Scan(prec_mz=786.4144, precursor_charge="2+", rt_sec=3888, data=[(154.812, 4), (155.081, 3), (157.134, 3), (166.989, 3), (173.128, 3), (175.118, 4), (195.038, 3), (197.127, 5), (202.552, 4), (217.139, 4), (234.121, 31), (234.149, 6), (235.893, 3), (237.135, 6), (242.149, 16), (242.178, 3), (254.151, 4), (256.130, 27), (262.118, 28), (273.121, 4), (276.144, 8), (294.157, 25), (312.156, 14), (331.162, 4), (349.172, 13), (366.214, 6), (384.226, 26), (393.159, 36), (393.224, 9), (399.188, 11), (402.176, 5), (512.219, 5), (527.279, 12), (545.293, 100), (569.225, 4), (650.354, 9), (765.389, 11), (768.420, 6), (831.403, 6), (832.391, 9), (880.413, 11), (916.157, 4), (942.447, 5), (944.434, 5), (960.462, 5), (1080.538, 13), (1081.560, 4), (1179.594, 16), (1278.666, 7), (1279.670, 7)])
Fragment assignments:
y1 +R: 175.118
y5: 650.354
y6 +D: 765.389
y7 +N[Deamidated]: 880.413
y9 +TV: 1080.538
y10 +V: 1179.594
y11 +V: 1278.666
b3 +GVH: 294.157
b4 +V: 393.224
b3-H2O: 276.144
y11 isotope: 1279.670
Rank 1: GVHVVTVN[Deamidated]DYLAQR
Posterior probability: 99%
Next best: none close
Mods: deamidation on N8
Chemical formula: C69H110N20O22
Calculated monoisotopic mass: 1570.8104 Da
Mass error: +2.5 ppm
Explained intensity: 21%
Source protein: Protein translocase subunit SecA (secA, Q1LIN6)
Protein positions: 125-138
Measured neutral mass: 1570.814 Da

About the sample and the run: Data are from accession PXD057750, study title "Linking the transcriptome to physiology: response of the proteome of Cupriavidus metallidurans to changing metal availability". The sample derives from Cupriavidus metallidurans CH34. Peptides were produced with trypsin as the protease. Instrument: Orbitrap Exploris 480 (fragmentation by HCD).